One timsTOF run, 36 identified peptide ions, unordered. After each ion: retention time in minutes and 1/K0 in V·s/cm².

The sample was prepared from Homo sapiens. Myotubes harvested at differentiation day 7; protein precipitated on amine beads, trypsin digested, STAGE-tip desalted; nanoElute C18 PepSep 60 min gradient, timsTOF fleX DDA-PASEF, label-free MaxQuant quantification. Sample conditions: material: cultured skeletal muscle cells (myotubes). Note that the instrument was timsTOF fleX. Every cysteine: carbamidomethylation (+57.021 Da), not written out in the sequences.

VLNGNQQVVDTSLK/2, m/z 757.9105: 20.2 min, 1/K0 0.945
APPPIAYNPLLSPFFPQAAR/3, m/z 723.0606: 56.3 min, 1/K0 0.888
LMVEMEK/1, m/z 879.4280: 17.3 min, 1/K0 1.248
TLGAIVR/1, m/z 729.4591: 15.3 min, 1/K0 1.126
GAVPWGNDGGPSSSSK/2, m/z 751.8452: 17.5 min, 1/K0 0.897
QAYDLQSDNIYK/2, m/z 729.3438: 21.7 min, 1/K0 0.924
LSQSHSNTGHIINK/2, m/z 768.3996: 7.6 min, 1/K0 0.950
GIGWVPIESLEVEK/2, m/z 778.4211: 44.7 min, 1/K0 0.942
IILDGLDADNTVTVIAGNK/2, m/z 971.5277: 42.0 min, 1/K0 1.057
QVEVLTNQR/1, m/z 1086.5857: 12.8 min, 1/K0 1.275
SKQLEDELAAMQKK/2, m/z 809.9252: 17.5 min, 1/K0 0.976
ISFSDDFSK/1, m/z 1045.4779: 24.3 min, 1/K0 1.274
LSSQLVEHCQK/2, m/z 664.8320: 9.3 min, 1/K0 0.896
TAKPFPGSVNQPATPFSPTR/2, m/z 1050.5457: 25.2 min, 1/K0 1.110
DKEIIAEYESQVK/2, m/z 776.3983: 19.9 min, 1/K0 0.946
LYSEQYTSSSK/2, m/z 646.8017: 10.6 min, 1/K0 0.854
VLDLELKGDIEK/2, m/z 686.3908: 26.6 min, 1/K0 0.918
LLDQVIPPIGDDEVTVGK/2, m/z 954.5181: 42.8 min, 1/K0 1.041
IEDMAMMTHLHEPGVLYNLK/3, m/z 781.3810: 35.1 min, 1/K0 0.881
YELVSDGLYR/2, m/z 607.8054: 26.5 min, 1/K0 0.873
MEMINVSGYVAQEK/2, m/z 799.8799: 31.2 min, 1/K0 0.956
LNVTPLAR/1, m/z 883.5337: 19.7 min, 1/K0 1.247
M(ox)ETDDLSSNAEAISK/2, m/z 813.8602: 17.3 min, 1/K0 0.945
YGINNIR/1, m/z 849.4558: 14.7 min, 1/K0 1.200
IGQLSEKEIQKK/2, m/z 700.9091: 8.9 min, 1/K0 0.918
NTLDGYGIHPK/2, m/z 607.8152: 15.0 min, 1/K0 0.875
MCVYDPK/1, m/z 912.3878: 13.2 min, 1/K0 1.264
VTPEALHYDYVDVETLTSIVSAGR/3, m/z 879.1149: 50.3 min, 1/K0 0.914
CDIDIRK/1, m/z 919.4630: 9.0 min, 1/K0 1.266
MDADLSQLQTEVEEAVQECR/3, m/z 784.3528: 50.3 min, 1/K0 0.854
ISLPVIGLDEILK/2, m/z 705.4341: 56.4 min, 1/K0 0.892
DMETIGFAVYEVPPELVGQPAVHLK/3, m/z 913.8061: 52.4 min, 1/K0 0.900
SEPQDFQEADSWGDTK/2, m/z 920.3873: 23.1 min, 1/K0 0.991
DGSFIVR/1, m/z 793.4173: 20.1 min, 1/K0 1.178
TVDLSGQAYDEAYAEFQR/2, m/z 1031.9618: 34.2 min, 1/K0 1.046
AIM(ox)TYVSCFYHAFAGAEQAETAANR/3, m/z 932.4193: 43.5 min, 1/K0 0.902